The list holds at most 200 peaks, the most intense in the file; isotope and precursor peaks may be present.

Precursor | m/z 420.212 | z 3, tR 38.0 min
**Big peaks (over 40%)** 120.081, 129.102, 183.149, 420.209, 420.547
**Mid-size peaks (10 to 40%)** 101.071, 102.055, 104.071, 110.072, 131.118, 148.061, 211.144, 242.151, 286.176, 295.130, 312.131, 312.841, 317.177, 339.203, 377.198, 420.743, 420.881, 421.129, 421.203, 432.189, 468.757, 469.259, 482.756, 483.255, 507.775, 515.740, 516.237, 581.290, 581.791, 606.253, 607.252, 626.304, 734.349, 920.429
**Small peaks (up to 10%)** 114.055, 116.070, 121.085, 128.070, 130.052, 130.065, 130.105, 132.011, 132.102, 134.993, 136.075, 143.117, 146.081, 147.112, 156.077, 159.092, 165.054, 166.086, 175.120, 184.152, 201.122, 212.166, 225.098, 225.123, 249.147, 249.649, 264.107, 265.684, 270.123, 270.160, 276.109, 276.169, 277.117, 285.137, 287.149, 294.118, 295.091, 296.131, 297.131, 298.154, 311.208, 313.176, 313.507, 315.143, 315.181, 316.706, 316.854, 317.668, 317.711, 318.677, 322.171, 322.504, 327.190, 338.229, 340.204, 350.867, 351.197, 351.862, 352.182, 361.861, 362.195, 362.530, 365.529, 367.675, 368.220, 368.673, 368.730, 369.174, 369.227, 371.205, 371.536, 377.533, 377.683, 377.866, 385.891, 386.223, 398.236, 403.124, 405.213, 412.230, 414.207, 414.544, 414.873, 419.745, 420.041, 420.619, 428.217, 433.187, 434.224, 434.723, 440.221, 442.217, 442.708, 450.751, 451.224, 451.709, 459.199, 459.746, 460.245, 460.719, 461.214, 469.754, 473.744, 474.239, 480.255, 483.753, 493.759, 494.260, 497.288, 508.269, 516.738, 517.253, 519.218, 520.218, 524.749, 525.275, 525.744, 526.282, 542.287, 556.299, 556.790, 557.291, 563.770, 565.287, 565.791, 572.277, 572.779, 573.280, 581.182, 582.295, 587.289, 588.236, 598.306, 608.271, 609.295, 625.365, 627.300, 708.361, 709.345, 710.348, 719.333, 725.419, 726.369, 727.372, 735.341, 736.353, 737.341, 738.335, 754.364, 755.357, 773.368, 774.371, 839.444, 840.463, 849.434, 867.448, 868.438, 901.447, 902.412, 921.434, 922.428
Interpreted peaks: 101.071 -> Q immonium | 102.055 -> E immonium | 110.072 -> H immonium | 120.081 -> F immonium | 121.085 -> F immonium M+1 | 130.052 -> y(1)-18 | 148.061 -> y(1) | 159.092 -> W immonium | 183.149 -> a(2) | 184.152 -> a(2) M+1 | 211.144 -> b(2) | 225.098 -> SH internal | 242.151 -> LQ internal | 277.117 -> y(2)-18 | 285.137 -> HF internal | 294.118 -> SSH-18 internal | 295.130 -> y(2) | 296.131 -> y(2) M+1 | 311.208 -> a(3) | 312.131 -> SSH internal | 315.181 -> WK internal | 318.677 -> b(5)-17^2 | 327.190 -> b(5)^2 | 339.203 -> b(3) | 340.204 -> b(3) M+1 | 362.195 -> b(6)-17^2 | 367.675 -> y(6)^2 | 414.207 -> precursor-18^3 | 414.544 -> precursor-18^3 M+1 | 432.189 -> y(3) | 451.709 -> y(7)-18^2 | 459.199 -> SSHF internal | 460.719 -> y(7)^2 | 473.744 -> b(8)-18^2 | 474.239 -> b(8)-17^2 | 482.756 -> b(8)^2 | 483.255 -> b(8)^2 M+1 | 483.753 -> b(8)^2 M+2 | 515.740 -> y(8)-18^2 | 516.237 -> y(8)-17^2 | 516.738 -> y(8)-17^2 M+1 | 519.218 -> y(4) | 520.218 -> y(4) M+1 | 524.749 -> y(8)^2 | 572.779 -> y(9)-17^2 | 573.280 -> y(9)-17^2 M+1 | 581.290 -> y(9)^2 | 581.791 -> y(9)^2 M+1 | 582.295 -> y(9)^2 M+2 | 606.253 -> y(5) | 607.252 -> y(5) M+1 | 734.349 -> y(6) | 902.412 -> y(7)-18 | 920.429 -> y(7) | 921.434 -> y(7) M+1
Possible sequences:
- PLQWKSSHFE (prob. 99%)
Modified residues: none
Chemical formula: C59H83N15O16
Monoisotopic mass: 1257.6142 Da
Explained intensity: 45%
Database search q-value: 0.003
Protein match: Secretogranin-1 (CHGB, P05060)
Location: 528-537
Taxon: Homo sapiens
Measured neutral mass: 1257.614 Da
Order not shown by the fragments: none

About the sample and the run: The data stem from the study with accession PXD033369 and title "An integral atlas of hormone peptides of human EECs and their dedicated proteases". Sample: Homo sapiens. Sample conditions: genotype: wild type. Digestion protocol: none (no protease). The data come from Orbitrap Exploris 480.